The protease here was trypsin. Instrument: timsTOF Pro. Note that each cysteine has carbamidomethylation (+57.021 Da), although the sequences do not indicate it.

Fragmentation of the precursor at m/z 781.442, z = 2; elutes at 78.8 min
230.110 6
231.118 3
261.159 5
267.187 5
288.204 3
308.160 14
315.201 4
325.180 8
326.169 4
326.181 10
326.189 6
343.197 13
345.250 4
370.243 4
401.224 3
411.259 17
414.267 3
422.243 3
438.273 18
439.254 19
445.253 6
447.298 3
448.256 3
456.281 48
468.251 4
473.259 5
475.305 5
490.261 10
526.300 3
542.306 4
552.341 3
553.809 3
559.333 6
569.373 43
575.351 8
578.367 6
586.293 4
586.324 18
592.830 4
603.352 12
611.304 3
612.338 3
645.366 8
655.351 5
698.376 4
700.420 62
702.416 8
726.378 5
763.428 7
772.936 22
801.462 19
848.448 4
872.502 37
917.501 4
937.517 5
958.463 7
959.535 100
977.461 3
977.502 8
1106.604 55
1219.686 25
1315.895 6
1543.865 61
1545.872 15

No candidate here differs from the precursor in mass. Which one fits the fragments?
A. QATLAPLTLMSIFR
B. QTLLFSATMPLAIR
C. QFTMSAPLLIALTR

Best fit: B
Matches (b and y ions) = 0 for A, 13 for B and 0 for C.

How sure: 99%
Ion assignments: 288.204 -> y2 +IR; 569.373 -> y5 +PLA; 700.420 -> y6 +M; 801.462 -> y7 +T; 872.502 -> y8 +A; 959.535 -> y9 +S; 1106.604 -> y10 +F; 553.809 -> y10^2+; 1219.686 -> y11 +L; 230.110 -> b2 +QT; 343.197 -> b3 +L; 456.281 -> b4 +L; 603.352 -> b5 +F; 552.341 -> y5-17; 326.169 -> b3-17; 438.273 -> b4-18; 439.254 -> b4-17; 586.324 -> b5-17; 315.201 -> a3; 575.351 -> a5; 772.936 -> precursor-17^2+; 261.159 -> int LF